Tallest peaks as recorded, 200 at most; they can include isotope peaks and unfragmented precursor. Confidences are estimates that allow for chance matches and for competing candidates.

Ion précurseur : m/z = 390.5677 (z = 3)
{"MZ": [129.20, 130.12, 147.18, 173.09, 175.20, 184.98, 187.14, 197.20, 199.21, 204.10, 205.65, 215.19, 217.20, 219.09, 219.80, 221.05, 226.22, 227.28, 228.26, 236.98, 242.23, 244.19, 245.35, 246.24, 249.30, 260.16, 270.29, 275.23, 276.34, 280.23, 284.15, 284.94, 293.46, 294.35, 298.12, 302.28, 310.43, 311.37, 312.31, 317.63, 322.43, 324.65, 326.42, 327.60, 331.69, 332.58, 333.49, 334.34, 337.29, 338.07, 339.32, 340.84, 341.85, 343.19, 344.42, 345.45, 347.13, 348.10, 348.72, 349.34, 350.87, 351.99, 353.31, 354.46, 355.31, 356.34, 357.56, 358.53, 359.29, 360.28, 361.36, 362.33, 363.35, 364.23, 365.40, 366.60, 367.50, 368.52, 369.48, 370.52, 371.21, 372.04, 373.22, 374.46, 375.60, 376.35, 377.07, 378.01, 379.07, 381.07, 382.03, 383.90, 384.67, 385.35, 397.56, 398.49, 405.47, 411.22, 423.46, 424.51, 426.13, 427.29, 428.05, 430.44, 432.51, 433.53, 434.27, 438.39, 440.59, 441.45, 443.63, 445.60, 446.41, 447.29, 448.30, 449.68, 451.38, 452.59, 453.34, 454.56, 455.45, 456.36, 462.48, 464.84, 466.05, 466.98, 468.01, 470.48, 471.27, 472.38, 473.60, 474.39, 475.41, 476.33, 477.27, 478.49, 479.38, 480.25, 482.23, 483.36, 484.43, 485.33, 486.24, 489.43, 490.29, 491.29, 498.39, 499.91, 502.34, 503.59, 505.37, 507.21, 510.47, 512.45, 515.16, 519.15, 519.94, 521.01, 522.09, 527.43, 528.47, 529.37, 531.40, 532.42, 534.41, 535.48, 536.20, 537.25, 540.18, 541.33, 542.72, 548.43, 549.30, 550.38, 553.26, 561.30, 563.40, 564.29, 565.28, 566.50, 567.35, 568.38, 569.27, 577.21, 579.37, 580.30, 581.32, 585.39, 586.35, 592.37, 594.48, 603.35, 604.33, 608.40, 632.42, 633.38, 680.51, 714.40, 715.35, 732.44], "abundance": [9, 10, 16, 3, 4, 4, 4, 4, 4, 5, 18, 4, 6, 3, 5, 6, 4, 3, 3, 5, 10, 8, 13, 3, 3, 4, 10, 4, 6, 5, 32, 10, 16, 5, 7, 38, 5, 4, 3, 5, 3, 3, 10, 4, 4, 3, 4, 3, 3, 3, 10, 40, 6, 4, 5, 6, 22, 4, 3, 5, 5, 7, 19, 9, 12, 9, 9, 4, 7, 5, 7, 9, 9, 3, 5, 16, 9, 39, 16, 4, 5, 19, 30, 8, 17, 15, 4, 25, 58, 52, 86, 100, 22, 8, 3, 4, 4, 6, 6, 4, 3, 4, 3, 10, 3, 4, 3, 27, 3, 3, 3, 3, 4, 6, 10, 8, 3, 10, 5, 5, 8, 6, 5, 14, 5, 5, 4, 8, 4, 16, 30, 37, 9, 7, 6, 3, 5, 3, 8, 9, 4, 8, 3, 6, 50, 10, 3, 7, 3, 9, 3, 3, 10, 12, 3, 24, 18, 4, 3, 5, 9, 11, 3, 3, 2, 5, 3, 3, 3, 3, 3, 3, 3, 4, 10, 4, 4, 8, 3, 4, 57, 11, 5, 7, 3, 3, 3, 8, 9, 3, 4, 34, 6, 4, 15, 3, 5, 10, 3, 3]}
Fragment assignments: y1+ +K (147.18); y3+ +TQ (376.35); y4+ +N (490.29); y5+ +I (603.35); y5++ (302.28); y6+ +E (732.44); y8++ +PV (464.84); b2+ +KI (242.23); b3+ +P (339.32); b4+ +V (438.39); b5+ +E (567.35); b5++ (284.15); b6++ +I (340.84); b8++ +NT (448.30); y1-NH3+ (130.12); b9++ or y9-H2O++ (512.45); y4+ isotope (491.29); b5+ isotope (568.38); y5+ isotope (604.33)
Possible sequences:
1. KIPVEINTQK [0.99]
Mods: none | Chemical formula: C52H92N14O16 | Theoretical neutral mass: 1168.6816 Da | Error: -0.3 ppm | Intensity explained: 21% | Bond coverage: 8 of 9 | Order taken from the database: K1-I2

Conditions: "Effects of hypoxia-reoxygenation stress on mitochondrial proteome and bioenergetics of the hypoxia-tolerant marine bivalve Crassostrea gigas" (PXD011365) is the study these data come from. Sample from Magallana gigas. Sample conditions: material: gill mitochondria; extract: phosphoprotein-enriched mitochondrial proteins. Cleavage enzyme: trypsin. Fragment masses are of low resolution, good to about 0.5 m/z.